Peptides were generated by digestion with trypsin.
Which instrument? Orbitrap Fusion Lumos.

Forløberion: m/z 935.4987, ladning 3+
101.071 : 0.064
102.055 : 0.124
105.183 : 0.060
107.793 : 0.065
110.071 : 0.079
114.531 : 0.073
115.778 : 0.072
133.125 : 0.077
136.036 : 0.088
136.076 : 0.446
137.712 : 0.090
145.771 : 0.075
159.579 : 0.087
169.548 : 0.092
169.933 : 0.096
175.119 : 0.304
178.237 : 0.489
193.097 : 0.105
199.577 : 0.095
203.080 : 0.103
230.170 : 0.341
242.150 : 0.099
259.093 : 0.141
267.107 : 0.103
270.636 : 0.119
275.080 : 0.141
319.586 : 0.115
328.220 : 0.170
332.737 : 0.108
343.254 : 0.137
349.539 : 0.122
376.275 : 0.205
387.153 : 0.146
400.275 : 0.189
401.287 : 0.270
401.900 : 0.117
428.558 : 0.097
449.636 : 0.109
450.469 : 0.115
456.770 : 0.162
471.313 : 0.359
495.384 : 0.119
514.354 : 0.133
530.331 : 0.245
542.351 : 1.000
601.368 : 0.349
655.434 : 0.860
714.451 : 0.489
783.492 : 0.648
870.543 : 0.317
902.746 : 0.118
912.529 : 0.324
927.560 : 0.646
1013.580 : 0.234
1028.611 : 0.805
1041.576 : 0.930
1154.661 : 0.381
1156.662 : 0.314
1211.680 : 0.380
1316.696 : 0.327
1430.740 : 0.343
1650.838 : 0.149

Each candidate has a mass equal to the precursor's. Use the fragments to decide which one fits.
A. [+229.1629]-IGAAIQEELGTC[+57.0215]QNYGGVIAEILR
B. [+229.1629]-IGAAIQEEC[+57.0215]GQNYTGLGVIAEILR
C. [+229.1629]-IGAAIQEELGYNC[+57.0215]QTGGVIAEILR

The peptide is [+229.1629]-IGAAIQEELGYNC[+57.0215]QTGGVIAEILR (C). b and y ion matches: 18 for A, 14 for B and 22 for C.

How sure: 0.99
Ions assigned: 175.119 (y(1)), 401.287 (y(3)), 530.331 (y(4)), 601.368 (y(5)), 714.451 (y(6)), 870.543 (y(8)), 927.560 (y(9)), 1028.611 (y(10)), 1156.662 (y(11)), 1316.696 (y(12)), 1430.740 (y(13)), 1650.838 (y(15)), 343.254 (b(1)), 400.275 (b(2)), 471.313 (b(3)), 542.351 (b(4)), 655.434 (b(5)), 783.492 (b(6)), 912.529 (b(7)), 1041.576 (b(8)), 1154.661 (b(9)), 1211.680 (b(10)), 514.354 (a(4)), 1013.580 (a(8)), 242.150 (internal IQ), 259.093 (internal EE), 275.080 (internal NC[+57.0215]), 387.153 (internal QEE), 101.071 (imm Q), 102.055 (imm E), 136.076 (imm Y), 230.170 (intact tag)